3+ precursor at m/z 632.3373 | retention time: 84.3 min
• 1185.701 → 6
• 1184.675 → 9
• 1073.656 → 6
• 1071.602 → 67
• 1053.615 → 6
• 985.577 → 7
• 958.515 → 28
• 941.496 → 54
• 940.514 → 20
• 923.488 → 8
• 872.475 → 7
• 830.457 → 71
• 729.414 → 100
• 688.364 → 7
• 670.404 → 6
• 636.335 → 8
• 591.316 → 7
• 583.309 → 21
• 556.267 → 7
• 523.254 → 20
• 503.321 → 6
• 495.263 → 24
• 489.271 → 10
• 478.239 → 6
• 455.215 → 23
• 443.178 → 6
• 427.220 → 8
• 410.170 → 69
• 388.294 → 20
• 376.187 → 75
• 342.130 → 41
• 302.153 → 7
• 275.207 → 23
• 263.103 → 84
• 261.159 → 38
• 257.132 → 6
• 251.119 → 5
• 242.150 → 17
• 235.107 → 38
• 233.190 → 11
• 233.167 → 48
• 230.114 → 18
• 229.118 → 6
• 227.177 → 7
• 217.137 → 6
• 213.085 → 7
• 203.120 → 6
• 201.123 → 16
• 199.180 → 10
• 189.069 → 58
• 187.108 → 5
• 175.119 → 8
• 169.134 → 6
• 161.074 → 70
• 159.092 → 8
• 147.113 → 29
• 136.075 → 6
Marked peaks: y1 +K 147.11; y2 +K 275.21; y3 +L 388.29; y4 +D 503.32; y6 +PE 729.41; y7 +T 830.46; y8 +Q 958.52; y9 +L 1071.60; y10 +L 1184.68; b2 +GM 189.07; b3 +I 302.15; y8-H2O 940.51; y8-NH3 941.50; a2 161.07; int. LL-CO 199.18; int. DL-CO 201.12; int. LL 227.18; int. DL 229.12; int. QT 230.11; int. IF-CO 233.17; int. FD-CO 235.11; int. LQ 242.15; int. IF 261.16; int. FD 263.10; int. PED 342.13; int. IFD 376.19; int. FDF 410.17; int. TPED 443.18; int. PEDL 455.22; int. DFLL 489.27; int. IFDF 523.25; int. PEDLK 583.31
Possible sequences:
1. GMIFDFLLQTPEDLKK	0.99
PTMs: none | Molecular formula: C88H139N19O25S | Source protein: Uroporphyrinogen decarboxylase (DPMN_083574, A0A9D4BB84) | Position in protein: 139-154 | Protein's organism: Dreissena polymorpha

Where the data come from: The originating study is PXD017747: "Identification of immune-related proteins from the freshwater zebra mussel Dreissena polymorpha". Organism(s): Dreissena polymorpha. The proteins underwent trypsin digestion. Mass spectrometer: Q Exactive HF.